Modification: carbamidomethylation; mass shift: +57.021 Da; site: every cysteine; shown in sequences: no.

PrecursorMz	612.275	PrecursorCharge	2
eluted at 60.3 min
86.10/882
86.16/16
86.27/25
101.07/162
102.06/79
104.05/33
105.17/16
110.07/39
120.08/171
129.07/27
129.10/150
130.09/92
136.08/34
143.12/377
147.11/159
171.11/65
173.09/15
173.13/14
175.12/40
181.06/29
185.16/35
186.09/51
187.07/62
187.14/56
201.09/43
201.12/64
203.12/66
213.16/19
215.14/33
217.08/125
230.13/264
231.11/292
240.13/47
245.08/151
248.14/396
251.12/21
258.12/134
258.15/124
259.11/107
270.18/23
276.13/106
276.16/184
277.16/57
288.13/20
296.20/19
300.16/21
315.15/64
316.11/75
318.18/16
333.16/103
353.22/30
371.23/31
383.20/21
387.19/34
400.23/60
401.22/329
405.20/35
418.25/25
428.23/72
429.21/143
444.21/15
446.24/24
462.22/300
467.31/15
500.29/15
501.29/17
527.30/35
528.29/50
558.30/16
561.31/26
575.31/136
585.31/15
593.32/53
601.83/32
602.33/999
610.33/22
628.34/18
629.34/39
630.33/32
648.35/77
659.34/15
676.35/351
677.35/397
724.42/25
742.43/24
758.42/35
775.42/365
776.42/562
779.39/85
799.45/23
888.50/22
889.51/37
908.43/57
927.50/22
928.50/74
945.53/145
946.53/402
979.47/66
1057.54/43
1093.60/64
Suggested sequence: DEAEMSSWLR
Est. probability: 99%
Modified residues: none
Theoretical neutral mass: 1222.5288 Da
Protein: Spectrin beta chain (Sptbn2, Q68FG2)
Location: 2312-2321
Order taken from the database: D1-E2, S7-L9
Fragment assignments: 86.10 imm. L/I, 102.06 imm. E, 104.05 imm. M, 175.12 y1, 217.08 a2, 245.08 b2, 316.11 b3, 561.31 y4, 630.33 y5-H2O, 648.35 y5, 779.39 y6, 908.43 y7, 979.47 y8
Probably co-isolated: QFGIVTIGEEK, charge 2, m/z 610.84; its peaks: 147.11 y1, 276.13 b2, 276.16 y2, 333.16 b3, 405.20 y3, 446.24 b4, 462.22 y4, 575.31 y5, 676.35 y6, 775.42 y7, 888.50 y8, 945.53 y9

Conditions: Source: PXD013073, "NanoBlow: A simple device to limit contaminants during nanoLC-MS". Origin (species): Mus musculus. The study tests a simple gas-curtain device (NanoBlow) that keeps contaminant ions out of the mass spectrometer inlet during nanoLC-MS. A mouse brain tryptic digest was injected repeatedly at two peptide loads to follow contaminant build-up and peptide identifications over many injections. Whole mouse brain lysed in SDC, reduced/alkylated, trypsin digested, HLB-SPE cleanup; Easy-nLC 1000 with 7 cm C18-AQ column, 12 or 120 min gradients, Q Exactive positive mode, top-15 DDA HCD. The proteins underwent trypsin digestion. Mass spectrometer Q Exactive, fragmentation HCD.